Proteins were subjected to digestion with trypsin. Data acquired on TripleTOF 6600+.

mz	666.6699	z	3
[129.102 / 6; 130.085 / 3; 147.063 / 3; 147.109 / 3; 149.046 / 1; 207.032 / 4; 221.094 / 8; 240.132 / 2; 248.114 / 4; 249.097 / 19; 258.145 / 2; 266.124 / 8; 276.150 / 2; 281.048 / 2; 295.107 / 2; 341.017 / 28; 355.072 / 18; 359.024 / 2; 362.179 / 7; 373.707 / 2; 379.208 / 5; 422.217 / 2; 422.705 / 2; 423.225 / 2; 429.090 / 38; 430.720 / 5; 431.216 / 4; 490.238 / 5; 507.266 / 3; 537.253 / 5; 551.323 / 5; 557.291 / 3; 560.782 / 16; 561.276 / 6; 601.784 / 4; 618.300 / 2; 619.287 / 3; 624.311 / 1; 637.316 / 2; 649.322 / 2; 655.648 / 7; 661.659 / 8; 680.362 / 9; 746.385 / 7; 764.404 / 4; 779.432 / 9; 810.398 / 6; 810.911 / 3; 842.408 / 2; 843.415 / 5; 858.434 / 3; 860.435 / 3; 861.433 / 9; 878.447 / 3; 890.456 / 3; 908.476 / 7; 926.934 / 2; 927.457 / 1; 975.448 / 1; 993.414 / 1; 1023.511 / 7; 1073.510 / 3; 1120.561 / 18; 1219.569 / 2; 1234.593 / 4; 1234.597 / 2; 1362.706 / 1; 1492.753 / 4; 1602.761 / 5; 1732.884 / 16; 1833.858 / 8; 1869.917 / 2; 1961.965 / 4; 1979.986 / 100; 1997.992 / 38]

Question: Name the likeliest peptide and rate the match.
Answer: QHLQEKNPDEVEKFEK
Estimated confidence: 0.99

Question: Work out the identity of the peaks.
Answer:
ion	m/z
precursor	1997.992
b2-NH3	249.097
y9	1120.561
y9^2	560.782
y14	1732.884
b7-NH3	861.433
y5	680.362
y6	779.432
b15-H2O	1833.858
b2	266.124
b6-H2O	746.385
y7	908.476
y8	1023.511
b3-NH3	362.179
y13^2	810.398
y1-H2O	129.102
b4-NH3	490.238
b3	379.208
y4	551.323
b9-NH3^2	537.253
y13-NH3	1602.761
b7-H2O^2	430.720
b2-H2O	248.114
b10-NH3^2	601.784
b7-NH3^2	431.216
b6	764.404
b5-NH3	619.287
b7-H2O	860.435
y1-NH3	130.085
y14-NH3^2	858.434
b4	507.266
b7	878.447
b9-NH3	1073.510
y7-H2O	890.456
y10	1234.597
y2	276.150
y3	423.225
b10	1219.569
y15	1869.917
b5-H2O	618.300
y2-H2O	258.145
b6-H2O^2	373.707
y11	1362.706

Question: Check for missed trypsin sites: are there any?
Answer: The enzyme failed to cut after K6 and K13, giving a count of 2.